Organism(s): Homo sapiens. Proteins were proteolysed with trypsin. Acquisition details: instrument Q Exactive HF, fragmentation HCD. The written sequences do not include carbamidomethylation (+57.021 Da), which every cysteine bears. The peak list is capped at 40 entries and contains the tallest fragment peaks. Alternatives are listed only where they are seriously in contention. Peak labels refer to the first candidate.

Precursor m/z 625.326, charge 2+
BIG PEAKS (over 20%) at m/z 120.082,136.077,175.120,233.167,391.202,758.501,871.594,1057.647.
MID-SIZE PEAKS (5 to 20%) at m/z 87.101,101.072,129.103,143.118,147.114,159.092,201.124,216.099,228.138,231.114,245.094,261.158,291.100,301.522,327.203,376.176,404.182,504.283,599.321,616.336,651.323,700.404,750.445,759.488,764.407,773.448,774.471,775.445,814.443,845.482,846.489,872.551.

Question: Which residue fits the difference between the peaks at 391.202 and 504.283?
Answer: Gap 113.081: leucine or isoleucine (L/I), residue mass 113.084.

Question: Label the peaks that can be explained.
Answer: y1 +K = 147.114 | y3 +PM[+15.9949] = 391.202 | y4 +L = 504.283 | y5 +M[+15.9949] = 651.323 | y6 +L = 764.407 | b5 = 599.321 | y1-H2O = 129.103 | y3-CH4SO = 327.203 | y6-CH4SO = 700.404 | a2 = 231.114 | Q immonium = 101.072 | F immonium = 120.082

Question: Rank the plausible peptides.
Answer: [-17.0265]-QFINLM[+15.9949]LPM[+15.9949]K [0.99]

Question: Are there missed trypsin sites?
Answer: Zero.